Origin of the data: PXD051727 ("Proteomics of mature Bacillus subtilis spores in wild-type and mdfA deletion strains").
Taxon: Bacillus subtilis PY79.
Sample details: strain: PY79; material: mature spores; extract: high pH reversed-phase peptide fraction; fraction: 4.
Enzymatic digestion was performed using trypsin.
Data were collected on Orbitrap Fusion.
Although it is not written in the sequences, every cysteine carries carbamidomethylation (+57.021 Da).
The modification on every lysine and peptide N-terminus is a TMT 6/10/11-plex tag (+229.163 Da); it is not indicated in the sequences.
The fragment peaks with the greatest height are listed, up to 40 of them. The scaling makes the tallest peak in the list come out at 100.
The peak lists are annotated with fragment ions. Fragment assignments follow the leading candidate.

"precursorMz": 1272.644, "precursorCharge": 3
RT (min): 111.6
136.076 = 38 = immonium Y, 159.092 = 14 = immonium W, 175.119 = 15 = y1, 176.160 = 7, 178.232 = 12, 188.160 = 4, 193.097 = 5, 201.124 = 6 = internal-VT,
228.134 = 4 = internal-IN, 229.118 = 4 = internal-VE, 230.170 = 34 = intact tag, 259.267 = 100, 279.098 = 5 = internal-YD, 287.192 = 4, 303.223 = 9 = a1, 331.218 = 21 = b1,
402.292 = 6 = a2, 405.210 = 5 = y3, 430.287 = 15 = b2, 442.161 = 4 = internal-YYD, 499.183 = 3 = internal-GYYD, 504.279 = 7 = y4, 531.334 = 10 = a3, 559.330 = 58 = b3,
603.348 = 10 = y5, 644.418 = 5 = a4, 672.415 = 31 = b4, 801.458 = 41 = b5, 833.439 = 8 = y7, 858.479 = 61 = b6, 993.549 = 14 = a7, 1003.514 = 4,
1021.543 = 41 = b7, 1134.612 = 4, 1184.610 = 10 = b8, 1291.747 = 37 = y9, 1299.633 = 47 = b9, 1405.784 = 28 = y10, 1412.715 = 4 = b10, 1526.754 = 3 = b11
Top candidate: TVEIEGYYDINVWYSYADNTKTEVVTER
Assignment confidence: 0.99
Modifications: only the fixed ones
Formula: C167[13C]8H261N37[15N]2O56
Calculated mass: 3814.8983 Da
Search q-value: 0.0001
Source protein: Spore coat protein E (cotE, P14016)
Neutral mass: 3814.910 Da
Order not fixed by the main ion series: V12-D18, T20-K21, T22-E23, T26-E27